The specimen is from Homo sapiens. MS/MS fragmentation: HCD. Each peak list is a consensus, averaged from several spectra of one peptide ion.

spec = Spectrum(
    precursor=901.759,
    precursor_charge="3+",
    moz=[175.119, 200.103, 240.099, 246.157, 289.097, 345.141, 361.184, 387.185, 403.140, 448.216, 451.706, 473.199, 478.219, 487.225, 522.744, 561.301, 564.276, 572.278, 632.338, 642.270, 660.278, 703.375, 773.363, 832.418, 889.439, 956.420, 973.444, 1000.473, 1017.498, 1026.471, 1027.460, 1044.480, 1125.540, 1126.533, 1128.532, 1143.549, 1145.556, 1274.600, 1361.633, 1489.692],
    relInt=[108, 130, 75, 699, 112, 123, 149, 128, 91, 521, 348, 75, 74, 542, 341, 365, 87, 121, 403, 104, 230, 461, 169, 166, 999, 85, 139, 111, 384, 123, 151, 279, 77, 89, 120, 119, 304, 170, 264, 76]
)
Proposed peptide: [+42.0106]-C[+57.0215]QNSKLEAAVAQSEQQGEAALSDAR
Confidence: 0.60
Competing matches: C[+57.0215]QNSK[+42.0106]LEAAVAQSEQQGEAALSDAR (prob. 0.40)
The site of the modification is ambiguous.
Peak labels (best match): {"y1": 175.119, "y2": 246.157, "y3": 361.184, "y4": 448.216, "y5": 561.301, "y6": 632.338, "y7": 703.375, "y8": 832.418, "y9": 889.439, "y10": 1017.498, "y11": 1145.556, "y12": 1274.600, "y13": 1361.633, "y14": 1489.692, "b5": 660.278, "b6": 773.363, "b6^2": 387.185, "b7^2": 451.706, "b8": 973.444, "b8^2": 487.225, "b9": 1044.480, "b9^2": 522.744, "b10": 1143.549, "b10^2": 572.278, "b21^2": 1128.532, "y10-17": 1000.473, "y11-18^2": 564.276, "b5-18": 642.270, "b8-17": 956.420, "b8-18^2": 478.219, "b9-18": 1026.471, "b9-17": 1027.460, "b10-18": 1125.540, "int AQ": 200.103, "int QSE": 345.141, "int QSEQ": 473.199, "b10-18 M+1": 1126.533}